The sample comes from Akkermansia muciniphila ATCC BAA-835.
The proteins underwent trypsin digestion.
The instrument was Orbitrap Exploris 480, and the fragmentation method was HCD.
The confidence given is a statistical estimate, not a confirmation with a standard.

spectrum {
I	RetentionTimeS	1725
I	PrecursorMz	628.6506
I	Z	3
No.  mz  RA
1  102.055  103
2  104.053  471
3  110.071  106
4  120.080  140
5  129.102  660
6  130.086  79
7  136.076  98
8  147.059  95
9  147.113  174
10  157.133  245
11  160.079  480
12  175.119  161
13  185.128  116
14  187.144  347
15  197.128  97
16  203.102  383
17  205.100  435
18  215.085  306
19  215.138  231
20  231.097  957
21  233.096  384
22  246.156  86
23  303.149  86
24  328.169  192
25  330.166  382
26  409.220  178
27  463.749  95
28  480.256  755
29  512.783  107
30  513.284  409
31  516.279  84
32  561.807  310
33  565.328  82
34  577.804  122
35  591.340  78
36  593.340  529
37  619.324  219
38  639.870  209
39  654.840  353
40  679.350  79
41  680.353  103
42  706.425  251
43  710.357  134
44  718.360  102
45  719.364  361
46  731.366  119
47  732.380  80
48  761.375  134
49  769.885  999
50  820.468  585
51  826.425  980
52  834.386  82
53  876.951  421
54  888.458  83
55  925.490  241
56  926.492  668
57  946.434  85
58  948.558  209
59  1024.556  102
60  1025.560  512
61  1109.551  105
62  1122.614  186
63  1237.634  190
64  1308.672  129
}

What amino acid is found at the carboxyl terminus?
That is arginine (R).

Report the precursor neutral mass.
The value is 1882.930 Da, the product of (m/z − 1.00728) and 3.

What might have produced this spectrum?
MTITEADC[Propionamide]KNLIAYAR (confidence 0.90)

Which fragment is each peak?
175.119: y1+, 246.156: y2+, 409.220: y3+, 480.256: y4+, 593.340: y5+, 706.425: y6+, 820.468: y7+, 948.558: y8+, 1122.614: y9+, 561.807: y9++, 1237.634: y10+, 619.324: y10++, 1308.672: y11+, 654.840: y11++, 719.364: y12++, 769.885: y13++, 826.425: y14++, 876.951: y15++, 233.096: b2+, 710.357: y12-H2O++, 761.375: y13-NH3++, 215.085: b2-H2O+, 328.169: b3-H2O+, 205.100: a2+, 157.133: int. IA-CO, 185.128: int. IA, 187.144: int. TI-CO, 197.128: int. TI-H2O, 203.102: int. TE-CO, 215.138: int. TI, 231.097: int. TE, 303.149: int. C[Propionamide]K, 102.055: imm E, 104.053: imm M, 136.076: imm Y

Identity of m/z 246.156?
m/z 246.156 is labelled y2+, which refers to the last 2 residues (AR), charge 1+.

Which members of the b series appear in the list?
b2.

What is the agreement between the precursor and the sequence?
The deviation from the calculated m/z of 628.6500 is +1.0 ppm.